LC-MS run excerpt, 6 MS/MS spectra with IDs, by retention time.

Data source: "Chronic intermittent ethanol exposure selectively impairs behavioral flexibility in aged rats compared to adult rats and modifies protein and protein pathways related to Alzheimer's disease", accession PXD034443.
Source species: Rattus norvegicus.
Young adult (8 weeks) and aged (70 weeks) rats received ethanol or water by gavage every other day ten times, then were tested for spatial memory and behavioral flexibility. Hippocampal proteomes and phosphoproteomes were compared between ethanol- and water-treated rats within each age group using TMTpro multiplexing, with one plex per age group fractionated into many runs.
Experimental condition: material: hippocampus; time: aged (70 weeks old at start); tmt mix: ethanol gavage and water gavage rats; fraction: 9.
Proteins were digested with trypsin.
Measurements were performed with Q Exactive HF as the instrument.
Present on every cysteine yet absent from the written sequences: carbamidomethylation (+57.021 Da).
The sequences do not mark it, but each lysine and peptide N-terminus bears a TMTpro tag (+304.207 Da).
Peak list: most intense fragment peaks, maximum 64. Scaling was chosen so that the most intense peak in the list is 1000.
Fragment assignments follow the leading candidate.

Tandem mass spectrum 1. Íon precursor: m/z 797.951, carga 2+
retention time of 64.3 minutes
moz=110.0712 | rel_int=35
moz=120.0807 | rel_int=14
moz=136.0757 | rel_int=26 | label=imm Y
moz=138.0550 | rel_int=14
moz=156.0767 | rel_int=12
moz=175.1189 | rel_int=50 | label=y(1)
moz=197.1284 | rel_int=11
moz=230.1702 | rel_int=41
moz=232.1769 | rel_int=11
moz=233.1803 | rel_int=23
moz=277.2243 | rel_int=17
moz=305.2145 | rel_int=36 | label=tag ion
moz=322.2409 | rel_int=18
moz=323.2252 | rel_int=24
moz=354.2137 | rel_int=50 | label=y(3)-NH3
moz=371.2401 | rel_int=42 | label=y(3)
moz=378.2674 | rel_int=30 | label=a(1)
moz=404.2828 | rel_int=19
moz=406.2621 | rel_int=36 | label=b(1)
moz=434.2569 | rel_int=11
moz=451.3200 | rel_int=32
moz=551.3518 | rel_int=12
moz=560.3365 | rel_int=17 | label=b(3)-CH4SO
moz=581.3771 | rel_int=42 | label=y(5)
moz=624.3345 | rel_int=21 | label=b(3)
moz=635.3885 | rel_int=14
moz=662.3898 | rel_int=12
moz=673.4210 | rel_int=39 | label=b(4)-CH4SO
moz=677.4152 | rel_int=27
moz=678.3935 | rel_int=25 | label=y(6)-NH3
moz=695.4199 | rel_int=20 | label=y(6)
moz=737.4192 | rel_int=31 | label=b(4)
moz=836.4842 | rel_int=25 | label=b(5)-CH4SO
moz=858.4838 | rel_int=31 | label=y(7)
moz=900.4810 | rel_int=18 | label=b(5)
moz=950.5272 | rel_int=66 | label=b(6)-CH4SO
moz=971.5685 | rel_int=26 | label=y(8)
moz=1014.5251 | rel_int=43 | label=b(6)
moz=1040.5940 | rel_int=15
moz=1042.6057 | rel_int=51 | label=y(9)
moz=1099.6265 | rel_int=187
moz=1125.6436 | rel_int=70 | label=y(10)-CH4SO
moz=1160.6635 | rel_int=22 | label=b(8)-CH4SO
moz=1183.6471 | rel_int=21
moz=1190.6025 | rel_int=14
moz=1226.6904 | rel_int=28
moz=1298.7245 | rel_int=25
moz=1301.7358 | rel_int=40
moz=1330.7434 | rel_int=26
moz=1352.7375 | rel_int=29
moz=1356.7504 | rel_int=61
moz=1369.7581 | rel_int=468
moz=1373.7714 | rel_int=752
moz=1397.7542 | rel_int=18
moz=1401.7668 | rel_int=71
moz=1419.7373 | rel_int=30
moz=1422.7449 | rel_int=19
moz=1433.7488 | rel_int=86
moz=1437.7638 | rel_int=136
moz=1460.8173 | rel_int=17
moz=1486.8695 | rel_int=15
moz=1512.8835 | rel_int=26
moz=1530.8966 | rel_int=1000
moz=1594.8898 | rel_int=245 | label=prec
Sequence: TM(ox)ALYNPIPVR, 90%
Matched intensity: 24%
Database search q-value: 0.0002

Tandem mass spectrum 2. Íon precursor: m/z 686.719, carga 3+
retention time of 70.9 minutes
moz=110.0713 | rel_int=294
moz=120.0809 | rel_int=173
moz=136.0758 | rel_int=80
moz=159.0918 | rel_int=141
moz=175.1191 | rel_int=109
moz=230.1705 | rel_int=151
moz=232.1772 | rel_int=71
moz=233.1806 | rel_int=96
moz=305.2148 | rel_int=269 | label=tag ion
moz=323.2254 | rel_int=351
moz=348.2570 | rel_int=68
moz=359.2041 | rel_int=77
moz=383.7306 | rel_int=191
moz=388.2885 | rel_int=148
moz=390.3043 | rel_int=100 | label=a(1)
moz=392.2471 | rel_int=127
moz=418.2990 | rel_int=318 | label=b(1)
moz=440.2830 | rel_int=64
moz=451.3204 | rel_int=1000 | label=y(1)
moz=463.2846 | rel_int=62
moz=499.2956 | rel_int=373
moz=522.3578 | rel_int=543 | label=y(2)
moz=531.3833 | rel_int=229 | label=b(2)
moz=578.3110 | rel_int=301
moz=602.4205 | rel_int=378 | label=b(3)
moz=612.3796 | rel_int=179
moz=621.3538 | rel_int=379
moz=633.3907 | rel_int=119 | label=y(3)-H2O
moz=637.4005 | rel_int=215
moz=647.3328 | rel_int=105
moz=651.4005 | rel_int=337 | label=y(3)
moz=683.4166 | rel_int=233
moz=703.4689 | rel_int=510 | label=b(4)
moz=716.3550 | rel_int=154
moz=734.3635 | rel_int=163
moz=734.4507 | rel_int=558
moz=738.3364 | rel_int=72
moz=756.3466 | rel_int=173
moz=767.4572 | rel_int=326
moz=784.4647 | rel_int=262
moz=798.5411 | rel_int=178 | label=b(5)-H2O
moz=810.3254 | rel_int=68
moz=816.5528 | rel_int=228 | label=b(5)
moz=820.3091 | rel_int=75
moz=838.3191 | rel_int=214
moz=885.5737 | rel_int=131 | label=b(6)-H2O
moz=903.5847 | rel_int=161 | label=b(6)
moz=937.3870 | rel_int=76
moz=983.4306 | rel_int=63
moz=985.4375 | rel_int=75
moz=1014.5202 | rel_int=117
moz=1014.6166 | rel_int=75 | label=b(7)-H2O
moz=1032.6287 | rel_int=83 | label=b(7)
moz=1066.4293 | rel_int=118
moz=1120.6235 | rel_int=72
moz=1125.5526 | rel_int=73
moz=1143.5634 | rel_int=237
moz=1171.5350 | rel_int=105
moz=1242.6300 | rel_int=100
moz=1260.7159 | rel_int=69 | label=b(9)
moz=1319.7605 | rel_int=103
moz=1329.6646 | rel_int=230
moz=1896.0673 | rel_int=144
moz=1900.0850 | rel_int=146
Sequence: ILATLSENNM(ox)EAK, 99%
Matched intensity: 38%
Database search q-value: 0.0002

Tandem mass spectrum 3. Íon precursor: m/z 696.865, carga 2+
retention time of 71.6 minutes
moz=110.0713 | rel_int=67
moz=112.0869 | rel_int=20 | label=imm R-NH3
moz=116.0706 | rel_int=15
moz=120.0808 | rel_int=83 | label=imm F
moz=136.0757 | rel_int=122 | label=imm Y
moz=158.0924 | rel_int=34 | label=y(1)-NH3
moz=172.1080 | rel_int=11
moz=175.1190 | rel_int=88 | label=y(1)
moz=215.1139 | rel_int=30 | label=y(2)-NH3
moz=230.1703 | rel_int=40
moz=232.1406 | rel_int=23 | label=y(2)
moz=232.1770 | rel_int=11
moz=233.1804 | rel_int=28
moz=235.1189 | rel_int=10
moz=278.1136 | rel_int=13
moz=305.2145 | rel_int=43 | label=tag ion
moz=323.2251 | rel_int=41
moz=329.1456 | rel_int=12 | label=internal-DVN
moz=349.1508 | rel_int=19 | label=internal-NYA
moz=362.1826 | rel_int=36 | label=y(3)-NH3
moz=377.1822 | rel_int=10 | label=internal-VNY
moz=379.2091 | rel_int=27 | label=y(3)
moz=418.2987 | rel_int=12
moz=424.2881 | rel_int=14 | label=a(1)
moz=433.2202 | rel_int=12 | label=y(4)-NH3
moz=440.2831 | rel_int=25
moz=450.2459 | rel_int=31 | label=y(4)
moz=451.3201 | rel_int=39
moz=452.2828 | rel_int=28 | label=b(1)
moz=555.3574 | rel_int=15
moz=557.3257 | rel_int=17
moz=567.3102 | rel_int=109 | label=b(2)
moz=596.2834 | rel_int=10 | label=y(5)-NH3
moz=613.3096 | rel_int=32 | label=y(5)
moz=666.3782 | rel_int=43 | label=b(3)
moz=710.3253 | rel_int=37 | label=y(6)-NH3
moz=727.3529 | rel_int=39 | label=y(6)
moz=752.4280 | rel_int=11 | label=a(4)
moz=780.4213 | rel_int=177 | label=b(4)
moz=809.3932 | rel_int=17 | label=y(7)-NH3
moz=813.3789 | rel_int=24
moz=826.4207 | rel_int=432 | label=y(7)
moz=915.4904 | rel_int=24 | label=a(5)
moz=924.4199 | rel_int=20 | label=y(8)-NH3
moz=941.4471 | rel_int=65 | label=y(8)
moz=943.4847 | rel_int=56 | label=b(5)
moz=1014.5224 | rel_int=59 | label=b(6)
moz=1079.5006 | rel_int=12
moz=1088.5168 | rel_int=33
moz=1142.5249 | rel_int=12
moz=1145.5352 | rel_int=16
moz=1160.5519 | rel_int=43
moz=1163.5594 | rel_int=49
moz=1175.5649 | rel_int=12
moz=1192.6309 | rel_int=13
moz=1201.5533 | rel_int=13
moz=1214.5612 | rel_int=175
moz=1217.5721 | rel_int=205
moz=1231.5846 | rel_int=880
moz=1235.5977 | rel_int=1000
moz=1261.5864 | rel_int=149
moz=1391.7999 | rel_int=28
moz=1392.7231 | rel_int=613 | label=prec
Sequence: FDVNYAFGR, 99%
Matched intensity: 44%
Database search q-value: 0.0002

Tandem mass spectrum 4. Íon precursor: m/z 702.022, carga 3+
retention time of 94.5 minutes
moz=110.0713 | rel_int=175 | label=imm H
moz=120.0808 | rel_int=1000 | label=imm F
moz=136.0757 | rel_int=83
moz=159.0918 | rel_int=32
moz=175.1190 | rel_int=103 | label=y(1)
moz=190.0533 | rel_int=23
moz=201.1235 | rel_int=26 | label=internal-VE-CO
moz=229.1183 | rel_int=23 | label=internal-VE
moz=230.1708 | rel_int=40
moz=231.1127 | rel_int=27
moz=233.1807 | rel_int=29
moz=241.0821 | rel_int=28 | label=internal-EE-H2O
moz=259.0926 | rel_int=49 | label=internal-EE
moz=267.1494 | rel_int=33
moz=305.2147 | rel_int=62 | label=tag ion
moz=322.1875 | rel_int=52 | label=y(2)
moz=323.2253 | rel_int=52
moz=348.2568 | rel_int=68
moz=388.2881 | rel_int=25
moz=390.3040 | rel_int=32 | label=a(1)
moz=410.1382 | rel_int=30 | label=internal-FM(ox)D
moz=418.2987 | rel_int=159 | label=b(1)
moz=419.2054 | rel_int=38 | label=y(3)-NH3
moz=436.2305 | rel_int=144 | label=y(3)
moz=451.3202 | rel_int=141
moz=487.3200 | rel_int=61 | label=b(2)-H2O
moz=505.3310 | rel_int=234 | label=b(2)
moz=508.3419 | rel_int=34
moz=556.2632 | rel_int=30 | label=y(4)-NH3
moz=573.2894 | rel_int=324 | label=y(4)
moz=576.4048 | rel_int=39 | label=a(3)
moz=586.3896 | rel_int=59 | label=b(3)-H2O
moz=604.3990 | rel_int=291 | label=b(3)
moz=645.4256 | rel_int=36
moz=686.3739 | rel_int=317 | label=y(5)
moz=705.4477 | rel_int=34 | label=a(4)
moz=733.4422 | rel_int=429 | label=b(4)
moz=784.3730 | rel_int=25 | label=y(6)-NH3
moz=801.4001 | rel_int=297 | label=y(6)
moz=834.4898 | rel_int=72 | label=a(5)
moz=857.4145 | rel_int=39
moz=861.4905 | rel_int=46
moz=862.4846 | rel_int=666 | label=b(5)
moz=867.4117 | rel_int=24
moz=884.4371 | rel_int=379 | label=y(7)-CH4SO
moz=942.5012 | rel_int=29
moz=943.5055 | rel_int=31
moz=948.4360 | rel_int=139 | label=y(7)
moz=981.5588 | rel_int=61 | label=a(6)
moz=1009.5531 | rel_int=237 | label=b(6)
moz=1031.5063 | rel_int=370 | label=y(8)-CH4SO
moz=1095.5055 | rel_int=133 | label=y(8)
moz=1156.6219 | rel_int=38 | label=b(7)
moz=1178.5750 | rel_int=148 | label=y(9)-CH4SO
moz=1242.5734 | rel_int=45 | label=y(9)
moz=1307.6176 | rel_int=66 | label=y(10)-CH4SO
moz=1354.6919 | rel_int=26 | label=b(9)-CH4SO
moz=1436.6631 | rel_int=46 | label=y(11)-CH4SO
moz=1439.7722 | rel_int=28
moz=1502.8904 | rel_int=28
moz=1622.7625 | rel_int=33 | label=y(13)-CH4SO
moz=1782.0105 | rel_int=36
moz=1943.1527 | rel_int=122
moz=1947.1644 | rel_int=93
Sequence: LSVEEFFM(ox)DLHNFR, 99%
Matched intensity: 86%
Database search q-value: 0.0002
Source protein: Protein diaphanous homolog 1 (Diaph1, F1M775)
Protein's organism: Rattus norvegicus

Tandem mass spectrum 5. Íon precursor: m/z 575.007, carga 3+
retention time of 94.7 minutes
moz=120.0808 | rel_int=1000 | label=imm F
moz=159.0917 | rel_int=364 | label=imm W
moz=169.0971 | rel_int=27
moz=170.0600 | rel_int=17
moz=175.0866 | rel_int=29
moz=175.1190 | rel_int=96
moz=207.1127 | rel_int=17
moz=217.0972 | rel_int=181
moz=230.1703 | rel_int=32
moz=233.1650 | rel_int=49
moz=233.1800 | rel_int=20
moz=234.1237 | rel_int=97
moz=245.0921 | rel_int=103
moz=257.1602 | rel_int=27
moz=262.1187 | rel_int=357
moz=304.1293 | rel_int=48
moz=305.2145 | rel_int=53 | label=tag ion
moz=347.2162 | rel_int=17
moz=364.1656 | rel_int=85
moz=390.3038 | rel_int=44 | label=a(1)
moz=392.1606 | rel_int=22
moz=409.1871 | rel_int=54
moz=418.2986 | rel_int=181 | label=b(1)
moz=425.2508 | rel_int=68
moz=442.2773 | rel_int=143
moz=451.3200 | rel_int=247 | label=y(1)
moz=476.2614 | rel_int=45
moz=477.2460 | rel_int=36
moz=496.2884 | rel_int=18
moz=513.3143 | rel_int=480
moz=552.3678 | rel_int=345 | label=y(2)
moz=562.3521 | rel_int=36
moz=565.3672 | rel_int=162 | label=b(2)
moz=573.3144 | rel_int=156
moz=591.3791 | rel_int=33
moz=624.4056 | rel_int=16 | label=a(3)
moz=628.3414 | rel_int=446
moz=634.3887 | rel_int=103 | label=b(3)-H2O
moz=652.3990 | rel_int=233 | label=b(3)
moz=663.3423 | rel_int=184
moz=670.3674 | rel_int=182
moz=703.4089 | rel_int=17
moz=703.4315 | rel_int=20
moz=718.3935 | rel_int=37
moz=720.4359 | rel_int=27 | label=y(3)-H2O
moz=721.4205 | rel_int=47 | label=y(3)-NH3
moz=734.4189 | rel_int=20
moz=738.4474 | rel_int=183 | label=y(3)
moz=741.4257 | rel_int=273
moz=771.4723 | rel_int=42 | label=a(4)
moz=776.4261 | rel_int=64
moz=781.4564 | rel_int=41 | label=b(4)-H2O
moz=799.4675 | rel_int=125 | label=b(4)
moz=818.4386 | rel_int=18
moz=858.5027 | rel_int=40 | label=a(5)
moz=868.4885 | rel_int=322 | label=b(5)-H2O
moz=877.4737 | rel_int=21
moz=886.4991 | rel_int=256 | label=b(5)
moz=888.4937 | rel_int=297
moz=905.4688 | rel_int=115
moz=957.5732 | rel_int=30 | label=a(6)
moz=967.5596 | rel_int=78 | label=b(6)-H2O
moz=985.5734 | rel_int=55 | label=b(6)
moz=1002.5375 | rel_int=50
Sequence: IFSFSVWTK, 99%
Matched intensity: 50%
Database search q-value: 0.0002
Source protein: B-cell receptor-associated protein (Bcap29, Q5XIU4)
Protein's organism: Rattus norvegicus
Probably mixed in: WGDIEFPPPFGR (3+, m/z 574.64): y(1) = 175.1190; y(4) = 476.2614; y(5) = 573.3144; b(3) = 663.3423; y(6) = 670.3674; b(4) = 776.4261; b(5) = 905.4688

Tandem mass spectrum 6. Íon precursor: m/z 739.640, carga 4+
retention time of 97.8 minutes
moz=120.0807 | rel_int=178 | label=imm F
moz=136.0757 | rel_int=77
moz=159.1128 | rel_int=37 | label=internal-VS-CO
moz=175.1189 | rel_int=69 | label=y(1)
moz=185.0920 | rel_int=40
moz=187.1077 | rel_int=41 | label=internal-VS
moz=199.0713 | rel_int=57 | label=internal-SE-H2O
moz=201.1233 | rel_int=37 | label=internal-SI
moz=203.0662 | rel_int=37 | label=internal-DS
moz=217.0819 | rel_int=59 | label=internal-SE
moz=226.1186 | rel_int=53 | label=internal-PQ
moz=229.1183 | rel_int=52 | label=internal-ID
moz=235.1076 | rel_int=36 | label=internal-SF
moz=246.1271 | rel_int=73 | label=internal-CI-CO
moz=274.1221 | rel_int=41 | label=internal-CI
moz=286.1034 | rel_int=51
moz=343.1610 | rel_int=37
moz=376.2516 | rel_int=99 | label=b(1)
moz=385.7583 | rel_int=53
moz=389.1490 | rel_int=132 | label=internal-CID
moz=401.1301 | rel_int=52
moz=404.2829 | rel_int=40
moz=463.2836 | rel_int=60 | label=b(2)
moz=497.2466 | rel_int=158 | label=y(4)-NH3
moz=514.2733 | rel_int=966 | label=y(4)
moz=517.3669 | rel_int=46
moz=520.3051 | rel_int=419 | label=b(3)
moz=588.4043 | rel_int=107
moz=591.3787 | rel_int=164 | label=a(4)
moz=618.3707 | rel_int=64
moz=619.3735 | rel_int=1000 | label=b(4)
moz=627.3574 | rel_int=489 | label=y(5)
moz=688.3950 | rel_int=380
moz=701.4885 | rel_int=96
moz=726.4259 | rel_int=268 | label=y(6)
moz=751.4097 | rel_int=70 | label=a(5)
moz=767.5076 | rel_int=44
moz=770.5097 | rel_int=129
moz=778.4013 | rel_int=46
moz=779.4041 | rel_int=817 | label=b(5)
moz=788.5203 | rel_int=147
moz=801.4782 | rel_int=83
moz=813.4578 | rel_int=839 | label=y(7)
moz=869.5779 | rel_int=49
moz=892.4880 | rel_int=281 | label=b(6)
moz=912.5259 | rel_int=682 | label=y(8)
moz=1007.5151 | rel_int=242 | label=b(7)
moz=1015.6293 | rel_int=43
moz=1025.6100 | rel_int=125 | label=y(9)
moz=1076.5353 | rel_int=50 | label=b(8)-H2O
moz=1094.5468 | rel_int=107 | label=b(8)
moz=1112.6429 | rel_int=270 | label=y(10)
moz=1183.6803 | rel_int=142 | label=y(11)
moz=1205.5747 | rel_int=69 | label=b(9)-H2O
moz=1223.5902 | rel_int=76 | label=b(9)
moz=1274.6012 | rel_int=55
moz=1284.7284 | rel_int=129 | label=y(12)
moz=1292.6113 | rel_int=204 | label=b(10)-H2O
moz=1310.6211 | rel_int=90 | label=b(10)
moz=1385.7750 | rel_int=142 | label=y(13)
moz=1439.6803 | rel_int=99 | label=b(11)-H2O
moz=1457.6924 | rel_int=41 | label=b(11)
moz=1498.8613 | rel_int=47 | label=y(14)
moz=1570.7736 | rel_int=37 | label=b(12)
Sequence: ASGVCIDSESFLTTASIVSVLPQNR, 99%
Matched intensity: 85%
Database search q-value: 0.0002
Source protein: Secernin-1 (Scrn1, Q6AY84)
Protein's organism: Rattus norvegicus